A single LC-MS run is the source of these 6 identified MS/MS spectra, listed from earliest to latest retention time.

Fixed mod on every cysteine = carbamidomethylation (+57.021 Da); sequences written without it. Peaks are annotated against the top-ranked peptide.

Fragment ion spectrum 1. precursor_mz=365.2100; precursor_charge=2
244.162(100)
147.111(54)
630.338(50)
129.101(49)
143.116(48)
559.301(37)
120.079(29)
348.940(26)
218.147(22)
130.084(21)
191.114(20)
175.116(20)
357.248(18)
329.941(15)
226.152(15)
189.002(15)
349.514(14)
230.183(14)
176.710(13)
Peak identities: {"y1-H2O": 129.101, "y1-NH3": 130.084, "a2": 143.116, "y1": 147.111, "y2-H2O": 226.152, "y2": 244.162, "y3": 357.248, "y5": 559.301, "y6": 630.338}
Peptide call: VASDLPK
How sure: very high, 99%
Could also be: -
Intensity explained: 68% | Backbone bonds with an ion: 5 of 6 | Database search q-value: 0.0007 | Observed mass: 728.405 Da

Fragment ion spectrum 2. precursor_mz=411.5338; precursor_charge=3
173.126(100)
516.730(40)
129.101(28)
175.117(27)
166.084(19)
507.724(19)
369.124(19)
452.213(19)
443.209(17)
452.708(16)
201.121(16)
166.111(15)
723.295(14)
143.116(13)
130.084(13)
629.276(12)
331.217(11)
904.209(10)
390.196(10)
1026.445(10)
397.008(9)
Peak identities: {"y2²⁺": 166.111, "a2": 173.126, "y1": 175.117, "b2": 201.121, "y2": 331.217, "y7-H2O²⁺": 443.209, "y7²⁺": 452.213, "y8-H2O²⁺": 507.724, "y8²⁺": 516.730}
Peptide call: SLEEQAEDRR
How sure: high, 90%
Could also be: -
Intensity explained: 60% | Backbone bonds with an ion: 4 of 9 | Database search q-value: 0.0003 | Observed mass: 1231.580 Da

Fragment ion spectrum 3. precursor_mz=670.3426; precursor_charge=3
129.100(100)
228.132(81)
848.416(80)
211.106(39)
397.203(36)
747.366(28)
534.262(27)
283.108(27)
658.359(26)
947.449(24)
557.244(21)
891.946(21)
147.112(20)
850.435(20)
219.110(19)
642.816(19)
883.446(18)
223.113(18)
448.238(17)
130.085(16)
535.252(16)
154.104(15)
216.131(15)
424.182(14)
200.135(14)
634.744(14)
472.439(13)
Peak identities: {"y1-H2O": 129.100, "y1-NH3": 130.085, "y1": 147.112, "a2": 200.135, "b2-NH3": 211.106, "int. SK": 216.131, "b2": 228.132, "y3": 397.203, "y4": 534.262, "y6": 747.366, "y7": 848.416, "b15²⁺": 850.435}
Peptide call: VQFSKETNNLTNVHSYK
How sure: high, 90%
Could also be: -
Intensity explained: 63% | Backbone bonds with an ion: 7 of 16 | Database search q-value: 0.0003 | Observed mass: 2008.006 Da

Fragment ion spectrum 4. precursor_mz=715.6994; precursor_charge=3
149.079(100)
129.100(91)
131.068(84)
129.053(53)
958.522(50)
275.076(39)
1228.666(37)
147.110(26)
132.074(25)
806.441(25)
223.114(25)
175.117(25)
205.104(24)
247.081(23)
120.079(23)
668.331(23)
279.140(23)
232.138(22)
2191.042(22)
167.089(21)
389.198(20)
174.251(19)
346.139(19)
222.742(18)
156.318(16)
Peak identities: {"y1": 175.117, "y2": 232.138, "a2": 247.081, "b2": 275.076, "y16²⁺": 806.441, "y9": 958.522, "y12": 1228.666}
Peptide call: NCSATVGQVGNVGVNQKSLGR
How sure: high, 90%
Could also be: -
Intensity explained: 26% | Backbone bonds with an ion: 6 of 20 | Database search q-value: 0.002 | Observed mass: 2144.076 Da

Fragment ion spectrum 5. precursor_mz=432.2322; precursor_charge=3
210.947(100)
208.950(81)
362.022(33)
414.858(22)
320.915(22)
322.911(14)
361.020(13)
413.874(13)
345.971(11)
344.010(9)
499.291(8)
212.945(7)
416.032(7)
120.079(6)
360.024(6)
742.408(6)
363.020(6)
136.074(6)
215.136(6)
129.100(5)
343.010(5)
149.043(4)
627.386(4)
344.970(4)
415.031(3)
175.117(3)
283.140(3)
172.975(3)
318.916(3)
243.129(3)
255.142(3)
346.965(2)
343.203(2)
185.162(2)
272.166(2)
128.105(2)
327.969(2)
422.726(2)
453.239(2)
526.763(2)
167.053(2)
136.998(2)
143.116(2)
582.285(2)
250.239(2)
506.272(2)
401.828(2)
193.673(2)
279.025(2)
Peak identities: {"Imm-F": 120.079, "Imm-Y": 136.074, "y1": 175.117, "a2": 215.136, "b2": 243.129, "y2-NH3": 255.142, "y2": 272.166, "y3": 343.203, "y8²⁺": 453.239, "y5": 499.291, "y10-H2O²⁺": 582.285, "y6": 627.386, "y7": 742.408}
Peptide call: LEFYDKGVAPR
How sure: high, 90%
Could also be: -
Intensity explained: 12% | Backbone bonds with an ion: 8 of 10 | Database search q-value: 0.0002 | Observed mass: 1293.675 Da

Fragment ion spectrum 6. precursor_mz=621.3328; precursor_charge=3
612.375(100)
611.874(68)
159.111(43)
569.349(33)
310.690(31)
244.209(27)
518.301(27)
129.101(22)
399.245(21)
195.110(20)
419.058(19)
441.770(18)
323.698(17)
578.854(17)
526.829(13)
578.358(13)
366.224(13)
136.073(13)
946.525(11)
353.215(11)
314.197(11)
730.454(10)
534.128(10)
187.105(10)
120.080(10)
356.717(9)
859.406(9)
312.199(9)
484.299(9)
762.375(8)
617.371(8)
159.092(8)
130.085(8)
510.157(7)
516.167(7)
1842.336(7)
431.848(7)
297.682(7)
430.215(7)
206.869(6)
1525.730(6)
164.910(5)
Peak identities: {"b2-NH3²⁺": 120.080, "y7²⁺": 430.215, "y4": 518.301, "b5": 617.371, "b6": 730.454, "y6": 762.375, "b8": 946.525}
Peptide call: RVLFTLTDGPDEPFVR
How sure: high, 90%
Could also be: -
Intensity explained: 11% | Backbone bonds with an ion: 6 of 15 | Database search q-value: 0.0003 | Observed mass: 1860.977 Da

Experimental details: The analysed material came from Arabidopsis thaliana. The protease used was trypsin. Fragmentation: HCD; instrument: Orbitrap Exploris 480.